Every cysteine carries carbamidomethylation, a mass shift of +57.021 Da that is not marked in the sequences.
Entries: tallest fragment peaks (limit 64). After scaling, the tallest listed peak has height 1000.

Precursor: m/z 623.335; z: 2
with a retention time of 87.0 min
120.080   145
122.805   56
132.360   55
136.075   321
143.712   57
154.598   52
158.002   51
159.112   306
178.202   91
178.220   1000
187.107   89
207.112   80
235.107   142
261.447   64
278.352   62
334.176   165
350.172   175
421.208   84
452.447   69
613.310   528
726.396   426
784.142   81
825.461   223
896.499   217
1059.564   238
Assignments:
mz,ion
613.310,y5
726.396,y6 +L
825.461,y7 +V
896.499,y8 +A
1059.564,y9 +Y
187.107,b2 +SV
350.172,b3 +Y
421.208,b4 +A
159.112,a2
207.112,internal-YA-CO
235.107,internal-YA
334.176,internal-VYA
120.080,Imm-F
136.075,Imm-Y
ID: SVYAVLGFSFR
Reliability: 99%
Molecular formula: C60H88N14O15
Intensity explained: 66%
Bonds covered: 5 of 10
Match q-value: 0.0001
Species: Homo sapiens
Residues the ladder does not order: S1-V2, G7-R11

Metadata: The sample under study is from Homo sapiens. The study maps ubiquitylation sites in the ubiquitin ligase mysterin by ubiquitin remnant (K-ε-GG) profiling. HEK293T cells transiently expressed FLAG-tagged wild-type mysterin or its RING finger, RZ finger, ATPase, or combined mutants, or an empty mock control, each in duplicate. The sample: strain: HEK293T; material: cells; genotype: mysterin RING finger and RZ finger mutant (H4014N/H4509A) overexpression; extract: K-ε-GG ubiquitin remnant peptide enrichment. Protease: trypsin. Which instrument and fragmentation? Orbitrap Fusion Lumos and HCD.